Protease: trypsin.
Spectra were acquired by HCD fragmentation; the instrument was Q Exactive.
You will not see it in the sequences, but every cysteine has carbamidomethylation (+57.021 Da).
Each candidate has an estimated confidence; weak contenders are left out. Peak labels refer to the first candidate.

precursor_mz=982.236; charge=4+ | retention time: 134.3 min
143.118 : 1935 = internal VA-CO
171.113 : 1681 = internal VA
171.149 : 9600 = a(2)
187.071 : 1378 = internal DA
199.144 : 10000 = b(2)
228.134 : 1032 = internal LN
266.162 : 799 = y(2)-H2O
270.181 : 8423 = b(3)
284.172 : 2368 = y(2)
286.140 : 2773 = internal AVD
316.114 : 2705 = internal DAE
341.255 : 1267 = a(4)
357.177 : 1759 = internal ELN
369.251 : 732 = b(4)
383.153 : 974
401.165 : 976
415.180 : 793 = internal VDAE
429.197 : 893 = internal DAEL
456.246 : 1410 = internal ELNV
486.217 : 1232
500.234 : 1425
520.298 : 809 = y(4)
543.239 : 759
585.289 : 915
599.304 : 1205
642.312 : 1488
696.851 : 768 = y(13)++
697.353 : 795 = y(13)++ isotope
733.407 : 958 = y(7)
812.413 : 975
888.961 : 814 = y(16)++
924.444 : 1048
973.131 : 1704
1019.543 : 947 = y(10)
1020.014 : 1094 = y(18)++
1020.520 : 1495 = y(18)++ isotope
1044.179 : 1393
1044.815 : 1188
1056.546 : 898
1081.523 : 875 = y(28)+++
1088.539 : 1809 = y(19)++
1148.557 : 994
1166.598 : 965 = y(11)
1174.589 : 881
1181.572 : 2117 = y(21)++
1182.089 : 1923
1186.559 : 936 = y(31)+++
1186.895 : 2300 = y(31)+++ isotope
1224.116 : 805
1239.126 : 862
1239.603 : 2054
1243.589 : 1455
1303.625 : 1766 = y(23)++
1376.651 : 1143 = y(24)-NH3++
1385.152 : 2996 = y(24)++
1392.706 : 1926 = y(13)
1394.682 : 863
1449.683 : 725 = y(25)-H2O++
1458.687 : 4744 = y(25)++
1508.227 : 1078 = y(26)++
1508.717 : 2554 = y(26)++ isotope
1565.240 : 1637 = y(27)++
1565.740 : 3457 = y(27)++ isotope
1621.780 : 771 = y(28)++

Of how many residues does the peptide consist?
35 residues long.

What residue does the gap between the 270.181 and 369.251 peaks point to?
The observed gap, 99.070, agrees with the residue mass of valine (V), 99.068.

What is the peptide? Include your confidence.
VVAVDAELNVFYEDSVHFDRDLPEFGTQGGVHVHK
How sure: firm

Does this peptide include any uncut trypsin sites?
1 found, after R20.

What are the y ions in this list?
y2, y4, y7, y10, y11, y13, y16, y18, y19, y21, y23, y24, y25, y26, y27, y28 and y31.

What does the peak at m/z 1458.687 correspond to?
The signal at m/z 1458.687 corresponds to y(25)++, namely the last 25 residues (FYEDSVHFDRDLPEFGTQGGVHVHK), charge 2+.

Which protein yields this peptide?
Xylulose kinase (Xylb, Q3MIF4), residues 22 to 56.